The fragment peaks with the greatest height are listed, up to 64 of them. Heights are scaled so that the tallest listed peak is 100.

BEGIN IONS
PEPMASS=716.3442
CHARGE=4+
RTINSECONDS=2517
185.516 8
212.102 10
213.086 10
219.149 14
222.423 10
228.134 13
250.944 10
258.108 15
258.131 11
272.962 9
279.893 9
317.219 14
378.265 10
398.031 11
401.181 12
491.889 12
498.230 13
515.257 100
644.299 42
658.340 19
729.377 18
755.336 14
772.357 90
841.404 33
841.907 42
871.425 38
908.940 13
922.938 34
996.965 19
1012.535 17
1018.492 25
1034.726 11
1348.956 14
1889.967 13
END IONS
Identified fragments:
mz,ion
515.26,y4
258.13,y4^2
644.30,y5
772.36,y6
871.43,y7
1018.49,y8
658.34,b6
729.38,b7
841.40,b15^2
922.94,b16^2
401.18,y3-17
498.23,y4-17
755.34,y6-17
212.10,int PN
228.13,int VQ
258.11,int QE
841.91,b15^2 isotope
Putative peptide: TKEDAIAFAEKQGYEYFVQEPNER, 90%
Modified residues: none | Formula: C128H188N32O43 | Calculated monoisotopic mass: 2861.3508 Da | Share of listed intensity explained: 72% | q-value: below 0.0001 | Source protein: NADH dehydrogenase [ubiquinone] iron-sulfur protein 4, mitochondrial (CTHT_0039340, G0S3Y7) | Precursor neutral mass: 2861.348 Da | Order not shown by the fragments: T1-I6, F8-E15, P21-R24

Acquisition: The sample originates from Thermochaetoides thermophila. The sample: material: purified mitochondrial complex I. Enzymatic digestion was performed using trypsin. MS2 spectra: HCD, acquired on Orbitrap Fusion Lumos.